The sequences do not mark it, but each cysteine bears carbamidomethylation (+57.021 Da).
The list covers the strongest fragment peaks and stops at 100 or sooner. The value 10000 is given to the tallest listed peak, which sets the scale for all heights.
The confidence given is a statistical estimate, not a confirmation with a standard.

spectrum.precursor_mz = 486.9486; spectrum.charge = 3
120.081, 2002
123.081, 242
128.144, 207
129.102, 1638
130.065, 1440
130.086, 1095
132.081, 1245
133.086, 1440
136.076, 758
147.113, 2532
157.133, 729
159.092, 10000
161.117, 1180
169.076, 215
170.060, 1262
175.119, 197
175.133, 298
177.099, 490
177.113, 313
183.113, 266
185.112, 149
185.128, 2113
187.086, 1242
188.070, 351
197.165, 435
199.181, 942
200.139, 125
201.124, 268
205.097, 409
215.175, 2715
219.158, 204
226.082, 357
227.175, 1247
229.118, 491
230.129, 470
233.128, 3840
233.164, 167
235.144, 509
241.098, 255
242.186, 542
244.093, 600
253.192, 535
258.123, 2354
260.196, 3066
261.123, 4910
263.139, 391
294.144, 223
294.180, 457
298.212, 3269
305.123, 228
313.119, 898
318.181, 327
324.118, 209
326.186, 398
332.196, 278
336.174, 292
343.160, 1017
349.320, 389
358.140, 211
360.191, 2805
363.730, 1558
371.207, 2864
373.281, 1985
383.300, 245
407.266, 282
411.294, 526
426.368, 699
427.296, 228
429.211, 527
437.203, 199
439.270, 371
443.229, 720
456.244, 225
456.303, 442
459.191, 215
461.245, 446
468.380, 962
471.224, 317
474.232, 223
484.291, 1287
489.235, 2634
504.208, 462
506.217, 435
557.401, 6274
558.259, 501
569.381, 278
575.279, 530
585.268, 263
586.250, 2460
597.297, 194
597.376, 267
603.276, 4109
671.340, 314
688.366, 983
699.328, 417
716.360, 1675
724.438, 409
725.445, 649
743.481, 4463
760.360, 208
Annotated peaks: 147.11 (y1+), 260.20 (y2+), 373.28 (y3+), 557.40 (y5+), 743.48 (y6+), 261.12 (b2+), 360.19 (b3+), 489.24 (b4+), 603.28 (b5+), 716.36 (b6+), 129.10 (y1-H2O+), 130.09 (y1-NH3+), 242.19 (y2-H2O+), 363.73 (y6-NH3++), 471.22 (b4-H2O+), 585.27 (b5-H2O+), 586.25 (b5-NH3+), 699.33 (b6-NH3+), 233.13 (a2+), 332.20 (a3+), 575.28 (a5+), 688.37 (a6+), 157.13 (internal AL-CO), 185.13 (internal AL), 199.18 (internal LL-CO), 201.12 (internal VE-CO), 226.08 (internal EN-H2O), 227.18 (internal LL), 229.12 (internal VE), 230.13 (internal WA-CO), 235.14 (internal YV-CO), 244.09 (internal EN), 258.12 (internal WA), 263.14 (internal YV), 298.21 (internal ALL), 343.16 (internal VEN), 371.21 (internal IWA), 411.29 (internal ALLL), 456.24 (internal VENI), 484.29 (internal IWAL), 136.08 (Y immonium), 159.09 (W immonium)
Ranked matches:
1) PYVENIWALLLK: 99%
Chemical formula: C72H111N15O17 | Theoretical neutral mass: 1457.8282 Da | Precursor error: -2.9 ppm | Protein: Cullin-associated NEDD8-dissociated protein 1 (CAND1, Q86VP6) | Location: 927-938 | Taxon: Homo sapiens | Observed mass: 1457.824 Da | Stretches of unproven order: P1-Y2, A8-L9

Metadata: The biological source of the sample is Homo sapiens. Recorded for this sample: run type: fraction series; strain: HEK293; material: cells; dose: 250 µg peptide; fraction: 05. Proteins were subjected to digestion with trypsin. Fragmentation method: HCD.